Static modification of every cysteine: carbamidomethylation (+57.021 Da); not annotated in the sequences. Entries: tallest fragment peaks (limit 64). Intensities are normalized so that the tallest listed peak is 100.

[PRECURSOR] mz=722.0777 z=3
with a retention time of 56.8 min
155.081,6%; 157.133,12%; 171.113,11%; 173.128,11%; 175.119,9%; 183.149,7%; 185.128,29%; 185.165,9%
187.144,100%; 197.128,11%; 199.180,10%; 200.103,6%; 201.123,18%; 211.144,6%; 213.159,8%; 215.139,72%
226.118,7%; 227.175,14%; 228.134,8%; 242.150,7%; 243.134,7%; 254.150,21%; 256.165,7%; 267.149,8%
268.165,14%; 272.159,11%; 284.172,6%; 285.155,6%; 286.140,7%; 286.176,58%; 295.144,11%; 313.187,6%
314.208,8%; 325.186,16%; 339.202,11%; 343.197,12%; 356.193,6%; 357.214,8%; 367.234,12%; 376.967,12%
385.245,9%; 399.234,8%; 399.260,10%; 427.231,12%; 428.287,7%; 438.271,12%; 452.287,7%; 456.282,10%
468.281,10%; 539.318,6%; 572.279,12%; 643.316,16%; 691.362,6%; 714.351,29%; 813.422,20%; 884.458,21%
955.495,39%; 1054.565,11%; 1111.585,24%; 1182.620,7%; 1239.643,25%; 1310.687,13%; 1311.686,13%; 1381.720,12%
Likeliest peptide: TIALASLIAAGAGVAAVAASNSHK (99%)
Modifications: none
Molecular formula: C94H162N28O30
Precursor error: +4.7 ppm
Bonds covered: 16 of 23
Protein's organism: Roseburia intestinalis
Observed mass: 2163.211 Da
Order not shown by the fragments: T1-I2, A5-I8, S20-S22, H23-K24
Fragment assignments:
157.133 int(IA-CO)
171.113 int(VA)
173.128 int(SL-CO)
185.128 int(IA)
187.144 a2+
197.128 b2-H2O+
199.180 int(LI-CO)
200.103 int(AAG)
201.123 int(SL)
215.139 b2+
227.175 int(LI)
228.134 int(AGV)
242.150 int(VAA)
254.150 int(LAS-H2O)
256.165 int(ALA)
267.149 y2-NH3+
268.165 b3-H2O+
272.159 int(LAS)
284.172 y2+
285.155 int(GAGV)
286.176 b3+
313.187 int(IAAG)
314.208 int(SLI)
343.197 int(ALAS)
385.245 int(LASL)
399.260 b4+
452.287 b5-H2O+
539.318 b6-H2O+
572.279 y5+
643.316 y6+
691.362 y16++
714.351 y7+
813.422 y8+
884.458 y9+
955.495 y10+
1054.565 y11+
1111.585 y12+
1182.620 y13+
1239.643 y14+
1310.687 y15+
1311.686 y15+ isotope
1381.720 y16+

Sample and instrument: The sample comes from Roseburia intestinalis L1-82. The sample: strain: L1-82; genome: PRJNA30005; medium: YCFA with 0.5% glucose; time: mid-exponential phase. Digestion was done with trypsin. Acquisition details: instrument Q Exactive, fragmentation HCD.